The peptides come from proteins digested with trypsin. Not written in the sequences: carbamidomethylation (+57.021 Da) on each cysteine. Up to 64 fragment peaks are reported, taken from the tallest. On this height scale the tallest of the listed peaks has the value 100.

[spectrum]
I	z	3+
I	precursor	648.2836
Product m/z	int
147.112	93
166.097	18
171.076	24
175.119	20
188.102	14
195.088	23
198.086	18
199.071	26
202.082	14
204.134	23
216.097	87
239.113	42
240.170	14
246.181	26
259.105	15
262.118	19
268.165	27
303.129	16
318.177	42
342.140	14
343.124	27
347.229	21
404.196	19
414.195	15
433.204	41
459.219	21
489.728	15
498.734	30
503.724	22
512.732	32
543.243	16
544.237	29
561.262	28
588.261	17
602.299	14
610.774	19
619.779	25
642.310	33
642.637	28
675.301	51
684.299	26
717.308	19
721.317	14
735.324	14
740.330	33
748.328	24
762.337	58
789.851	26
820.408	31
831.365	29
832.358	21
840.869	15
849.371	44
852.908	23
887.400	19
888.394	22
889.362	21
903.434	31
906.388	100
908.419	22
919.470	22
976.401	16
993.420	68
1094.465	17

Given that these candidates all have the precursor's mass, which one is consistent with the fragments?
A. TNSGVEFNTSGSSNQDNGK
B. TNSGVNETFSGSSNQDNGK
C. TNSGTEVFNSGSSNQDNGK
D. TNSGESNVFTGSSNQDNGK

Best fit: A
Matching the b and y ions to the spectrum gives 16 for A, 14 for B, 13 for C and 12 for D.

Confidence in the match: confident
Interpreted peaks:
m/z 147.112: y1
m/z 204.134: y2
m/z 318.177: y3
m/z 433.204: y4
m/z 561.262: y5
m/z 675.301: y6
m/z 762.337: y7
m/z 906.388: y9
m/z 993.420: y10
m/z 216.097: b2
m/z 303.129: b3
m/z 459.219: b5
m/z 588.261: b6
m/z 735.324: b7
m/z 849.371: b8
m/z 1094.465: b11
m/z 544.237: y5-NH3
m/z 889.362: y9-NH3
m/z 976.401: y10-NH3
m/z 198.086: b2-H2O
m/z 199.071: b2-NH3
m/z 342.140: b4-H2O
m/z 343.124: b4-NH3
m/z 831.365: b8-H2O
m/z 188.102: a2
m/z 202.082: int(NS)
m/z 259.105: int(NSG)
m/z 262.118: int(FN)